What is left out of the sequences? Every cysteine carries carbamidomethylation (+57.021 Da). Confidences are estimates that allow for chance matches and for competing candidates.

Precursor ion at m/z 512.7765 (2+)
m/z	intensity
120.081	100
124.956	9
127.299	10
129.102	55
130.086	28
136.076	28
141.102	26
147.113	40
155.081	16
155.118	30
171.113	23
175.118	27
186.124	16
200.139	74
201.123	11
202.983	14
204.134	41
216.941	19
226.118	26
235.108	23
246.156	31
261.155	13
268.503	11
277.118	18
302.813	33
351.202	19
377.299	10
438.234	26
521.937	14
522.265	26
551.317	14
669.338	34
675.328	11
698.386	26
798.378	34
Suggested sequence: TPQFLSFGK
P(correct): 0.99
Explained intensity: 41%; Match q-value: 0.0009; Protein's organism: Proteus mirabilis; Measured neutral mass: 1023.538 Da
Interpreted peaks: 147.11 y(1) | 204.13 y(2) | 351.20 y(3) | 438.23 y(4) | 551.32 y(5) | 698.39 y(6) | 129.10 y(1)-H2O | 130.09 y(1)-NH3 | 186.12 y(2)-H2O | 171.11 a(2) | 120.08 immonium F

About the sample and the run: Species listed for the study: Candida albicans and Proteus mirabilis HI4320. Sample details: strain: HI4320; medium: KBM cell culture medium; treatment: none (unconditioned medium); time: 5 h. The peptides come from proteins digested with trypsin. Measured on Q Exactive HF.